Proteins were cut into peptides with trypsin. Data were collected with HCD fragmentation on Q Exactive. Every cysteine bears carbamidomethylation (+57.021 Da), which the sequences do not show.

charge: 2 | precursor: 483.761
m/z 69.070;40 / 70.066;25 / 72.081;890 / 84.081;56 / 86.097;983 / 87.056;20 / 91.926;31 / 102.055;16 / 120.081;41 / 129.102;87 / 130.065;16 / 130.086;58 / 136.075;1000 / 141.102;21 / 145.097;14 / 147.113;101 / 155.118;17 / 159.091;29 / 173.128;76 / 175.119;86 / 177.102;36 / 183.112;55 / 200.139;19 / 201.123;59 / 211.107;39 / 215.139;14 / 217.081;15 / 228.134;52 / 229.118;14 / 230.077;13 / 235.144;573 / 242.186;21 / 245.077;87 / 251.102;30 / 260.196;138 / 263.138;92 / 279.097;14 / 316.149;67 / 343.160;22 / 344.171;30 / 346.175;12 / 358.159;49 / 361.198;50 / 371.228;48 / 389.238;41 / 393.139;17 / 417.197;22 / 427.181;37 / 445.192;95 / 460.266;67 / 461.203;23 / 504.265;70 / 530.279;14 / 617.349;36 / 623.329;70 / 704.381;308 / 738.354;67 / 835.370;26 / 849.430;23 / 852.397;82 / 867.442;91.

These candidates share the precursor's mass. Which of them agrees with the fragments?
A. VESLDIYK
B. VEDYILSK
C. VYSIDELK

Answer: C
Series b and y, matched ions: 4 for A, 3 for B and 8 for C.

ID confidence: 99%
Annotated peaks: 136.075 (imm Y), 86.097 (imm L/I), 72.081 (imm V), 235.144 (a2), 704.381 (y6), 260.196 (y2), 147.113 (y1), 445.192 (internal SIDE), 263.138 (b2), 867.442 (y7), 245.077 (internal DE), 129.102 (y1-18), 173.128 (internal SI-28), 504.265 (y4), 316.149 (internal SID), 201.123 (internal SI), 130.086 (y1-17), 84.081 (imm K-17), 183.112 (internal SI-18), 358.159 (internal IDE), 371.228 (y3-18), 389.238 (y3), 617.349 (y5), 251.102 (internal YS), 849.430 (y7-18), 242.186 (y2-18), 102.055 (imm E), 217.081 (internal DE-28), 229.118 (internal ID)